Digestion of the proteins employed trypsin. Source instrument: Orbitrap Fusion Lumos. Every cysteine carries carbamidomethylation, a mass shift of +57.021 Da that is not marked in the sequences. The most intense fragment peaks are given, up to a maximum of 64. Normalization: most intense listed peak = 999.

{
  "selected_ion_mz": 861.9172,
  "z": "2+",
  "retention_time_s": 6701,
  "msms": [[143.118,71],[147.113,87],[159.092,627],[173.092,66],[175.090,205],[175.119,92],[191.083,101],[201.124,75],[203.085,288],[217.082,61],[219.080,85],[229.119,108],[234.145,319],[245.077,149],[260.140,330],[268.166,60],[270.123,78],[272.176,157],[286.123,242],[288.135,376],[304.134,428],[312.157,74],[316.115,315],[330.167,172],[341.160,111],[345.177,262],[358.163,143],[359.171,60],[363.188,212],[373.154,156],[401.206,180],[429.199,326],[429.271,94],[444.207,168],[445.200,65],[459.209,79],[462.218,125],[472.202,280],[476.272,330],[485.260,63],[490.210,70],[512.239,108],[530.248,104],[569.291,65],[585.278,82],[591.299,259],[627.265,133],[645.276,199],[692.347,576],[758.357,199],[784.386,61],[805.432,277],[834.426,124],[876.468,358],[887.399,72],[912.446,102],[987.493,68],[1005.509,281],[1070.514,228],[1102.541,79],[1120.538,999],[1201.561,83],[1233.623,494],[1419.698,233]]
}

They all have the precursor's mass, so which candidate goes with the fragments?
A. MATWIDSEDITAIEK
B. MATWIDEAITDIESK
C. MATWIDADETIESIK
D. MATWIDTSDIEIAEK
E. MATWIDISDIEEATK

Option: B; peptide: MATWIDEAITDIESK. Tally of matched b and y ions: 8 for A, 15 for B, 9 for C, 8 for D and 8 for E.

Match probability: 99%
Interpreted peaks:
  147.113 y1
  159.092 imm W
  173.092 int. AT
  175.090 a2
  201.124 int. ID-CO
  203.085 b2
  217.082 int. TD
  229.119 int. ID
  234.145 y2
  245.077 int. DE
  260.140 int. TW-CO
  270.123 int. TW-H2O
  286.123 b3-H2O
  288.135 int. TW
  304.134 b3
  312.157 int. ITD-H2O
  316.115 int. DEA
  330.167 int. ITD
  341.160 int. ATW-H2O
  345.177 y3-H2O
  358.163 int. IDE
  359.171 int. ATW
  363.188 y3
  401.206 int. AITD
  429.199 int. IDEA
  459.209 int. TDIE
  462.218 a4
  472.202 b4-H2O
  476.272 y4
  490.210 b4
  591.299 y5
  692.347 y6
  805.432 y7
  876.468 y8
  987.493 y9-H2O
  1005.509 y9
  1120.538 y10
  1233.623 y11
  1419.698 y12